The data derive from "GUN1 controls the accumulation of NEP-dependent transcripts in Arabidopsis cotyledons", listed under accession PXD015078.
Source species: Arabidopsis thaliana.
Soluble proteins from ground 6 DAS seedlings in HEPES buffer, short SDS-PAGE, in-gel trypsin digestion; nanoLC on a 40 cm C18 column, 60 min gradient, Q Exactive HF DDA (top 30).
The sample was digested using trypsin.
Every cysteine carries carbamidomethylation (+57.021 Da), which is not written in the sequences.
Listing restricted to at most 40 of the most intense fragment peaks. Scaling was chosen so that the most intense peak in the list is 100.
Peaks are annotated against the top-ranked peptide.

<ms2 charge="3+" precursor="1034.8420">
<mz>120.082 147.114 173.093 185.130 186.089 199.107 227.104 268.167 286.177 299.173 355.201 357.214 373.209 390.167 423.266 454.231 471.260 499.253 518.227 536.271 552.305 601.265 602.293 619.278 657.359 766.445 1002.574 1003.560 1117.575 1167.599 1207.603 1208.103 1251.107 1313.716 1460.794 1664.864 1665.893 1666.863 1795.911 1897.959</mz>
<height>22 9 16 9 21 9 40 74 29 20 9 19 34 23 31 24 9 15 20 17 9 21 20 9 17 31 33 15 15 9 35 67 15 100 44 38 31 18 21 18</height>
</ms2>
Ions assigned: y1 at 147.114 | y3 at 423.266 | y4 at 552.305 | y6 at 766.445 | y8 at 1002.574 | y9 at 1117.575 | y11 at 1313.716 | y11^2 at 657.359 | y12 at 1460.794 | y14 at 1664.864 | y15 at 1795.911 | y21^2 at 1207.603 | y22^2 at 1251.107 | b2 at 173.093 | b3 at 286.177 | b4 at 357.214 | b5 at 471.260 | b6 at 602.293 | b3-H2O at 268.167 | b5-NH3 at 454.231 | int IA at 185.130 | int AN at 186.089 | int PE-CO at 199.107 | int PE at 227.104 | int IAN at 299.173 | int PEY at 390.167 | int PEYGA at 518.227 | int PEYGAT at 619.278 | immonium F at 120.082 | y21^2 isotope at 1208.103
Sequence: ATIANMSPEYGATMGFFPVDHVTLEYLK
Match probability: 0.99
Lower-ranked matches: none
Modified residues: none | Molecular formula: C142H212N32O42S2 | Mass error: +5.3 ppm | Explained intensity: 82% | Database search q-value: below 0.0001 | Precursor neutral mass: 3101.504 Da | Order not shown by the fragments: A1-T2, P8-T13, G15-F16, P18-V19, H21-V22, T23-L24, Y26-L27